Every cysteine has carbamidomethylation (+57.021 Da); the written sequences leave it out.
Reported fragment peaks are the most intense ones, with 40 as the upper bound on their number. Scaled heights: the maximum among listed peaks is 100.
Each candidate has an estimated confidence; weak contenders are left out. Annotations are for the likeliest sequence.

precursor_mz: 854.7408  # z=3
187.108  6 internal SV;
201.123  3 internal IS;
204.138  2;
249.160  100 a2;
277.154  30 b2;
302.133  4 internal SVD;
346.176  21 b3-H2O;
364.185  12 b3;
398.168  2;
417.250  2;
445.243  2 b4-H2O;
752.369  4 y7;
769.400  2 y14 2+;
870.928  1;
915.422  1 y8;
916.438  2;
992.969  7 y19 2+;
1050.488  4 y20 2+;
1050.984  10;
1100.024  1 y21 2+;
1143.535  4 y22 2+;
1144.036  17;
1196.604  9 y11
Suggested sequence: YISVDGGMSDNARPALYGAQYSAR [0.90]
Modified residues: none
Formula: C110H168N32O37S
Calculated monoisotopic mass: 2561.1969 Da
Precursor error: +1.4 ppm
Backbone bonds with an ion: 8 of 23
Stretches of unproven order: Y1-I2, G6-D10, N11-R13, P14-L16, G18-R24

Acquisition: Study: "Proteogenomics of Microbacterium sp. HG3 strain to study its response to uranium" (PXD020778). Taxon: Microbacterium sp. The sample was digested using trypsin. Instrument of acquisition: Q Exactive HF.